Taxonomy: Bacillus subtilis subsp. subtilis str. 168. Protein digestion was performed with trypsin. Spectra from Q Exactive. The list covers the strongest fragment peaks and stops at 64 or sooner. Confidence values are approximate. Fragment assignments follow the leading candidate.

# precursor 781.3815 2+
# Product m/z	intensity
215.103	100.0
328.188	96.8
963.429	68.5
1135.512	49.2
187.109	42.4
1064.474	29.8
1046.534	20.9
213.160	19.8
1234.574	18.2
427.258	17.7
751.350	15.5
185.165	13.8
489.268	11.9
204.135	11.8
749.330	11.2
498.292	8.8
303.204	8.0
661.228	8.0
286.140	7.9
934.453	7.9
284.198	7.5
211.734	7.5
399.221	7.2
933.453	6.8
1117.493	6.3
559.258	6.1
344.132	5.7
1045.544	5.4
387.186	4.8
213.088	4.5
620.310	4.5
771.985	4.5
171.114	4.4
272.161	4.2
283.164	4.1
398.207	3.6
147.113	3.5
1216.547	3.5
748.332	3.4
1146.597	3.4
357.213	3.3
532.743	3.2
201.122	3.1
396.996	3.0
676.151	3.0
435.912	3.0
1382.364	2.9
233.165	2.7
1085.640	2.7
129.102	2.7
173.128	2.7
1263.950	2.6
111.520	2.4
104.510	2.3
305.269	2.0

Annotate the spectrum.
{"147.113": "y1 +K", "204.135": "y2 +G", "303.204": "y3 +V", "489.268": "y5 +GE", "620.310": "y6 +M", "751.350": "y7 +M", "963.429": "y9 +PD", "1064.474": "y10 +T", "532.743": "y10^2", "1135.512": "y11 +A", "1234.574": "y12 +V", "215.103": "b2 +DV", "328.188": "b3 +I", "427.258": "b4 +V", "498.292": "b5 +A", "129.102": "y1-H2O", "1117.493": "y11-H2O", "559.258": "y11-H2O^2", "187.109": "a2", "171.114": "internal-VA", "185.165": "internal-VI-CO", "213.088": "internal-PD", "213.160": "internal-VI", "272.161": "internal-VAT", "284.198": "internal-IVA", "286.140": "internal-GEV"}

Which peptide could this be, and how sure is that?
DVIVATPDMMGEVGK 0.99